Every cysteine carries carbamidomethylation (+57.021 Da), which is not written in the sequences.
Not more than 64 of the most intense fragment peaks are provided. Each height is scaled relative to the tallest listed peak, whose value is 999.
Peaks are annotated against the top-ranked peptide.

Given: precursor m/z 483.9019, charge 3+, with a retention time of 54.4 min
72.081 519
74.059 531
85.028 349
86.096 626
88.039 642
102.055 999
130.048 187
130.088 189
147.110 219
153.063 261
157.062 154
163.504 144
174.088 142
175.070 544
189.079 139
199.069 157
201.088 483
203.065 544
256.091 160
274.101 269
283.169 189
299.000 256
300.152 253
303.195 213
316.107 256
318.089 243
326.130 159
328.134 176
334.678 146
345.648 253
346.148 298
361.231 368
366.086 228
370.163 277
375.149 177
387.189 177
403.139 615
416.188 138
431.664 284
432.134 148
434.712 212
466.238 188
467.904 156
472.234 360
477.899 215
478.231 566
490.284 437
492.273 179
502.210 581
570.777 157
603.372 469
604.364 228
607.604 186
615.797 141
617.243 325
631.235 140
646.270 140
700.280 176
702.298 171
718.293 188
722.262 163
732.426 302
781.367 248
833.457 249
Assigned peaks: 147.110 y1+; 74.059 y1++; 490.284 y4+; 603.372 y5+; 732.426 y6+; 833.457 y7+; 203.065 b2+; 274.101 b3+; 403.139 b4+; 502.210 b5+; 617.243 b6+; 718.293 b7+; 130.088 y1-NH3+; 466.238 y8-NH3++; 615.797 y11-NH3++; 256.091 b3-H2O+; 700.280 b7-H2O+; 175.070 a2+; 375.149 a4+; 477.899 prec-H2O+++; 478.231 prec-NH3+++; 300.152 internal AEV; 72.081 imm. V; 86.096 imm. L/I; 88.039 imm. D; 102.055 imm. E
ID: SDAEVDTELETLK
Posterior probability: 0.99
Cleavages seen: 9 of 12 | Taxon: Haloferax mediterranei | Observed mass: 1448.684 Da | Order not fixed by the main ion series: S1-D2, E10-L12

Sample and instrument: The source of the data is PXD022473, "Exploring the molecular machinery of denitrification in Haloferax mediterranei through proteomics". Species of origin: Haloferax mediterranei ATCC 33500. Sample conditions: strain: R-4 (ATCC 33500); material: membrane fraction (detergent micelles); genotype: wild type; treatment: anaerobic with 50 mM nitrate (denitrifying); time: 6 days anaerobic incubation; medium: 20% salt water with 0.5% yeast extract; extract: Triton X-100 solubilised membrane proteins; method: reversed-phase peptide LC, positive ESI QTOF, Auto MS/MS. Proteins were digested with trypsin. Tandem mass spectra were obtained by CID.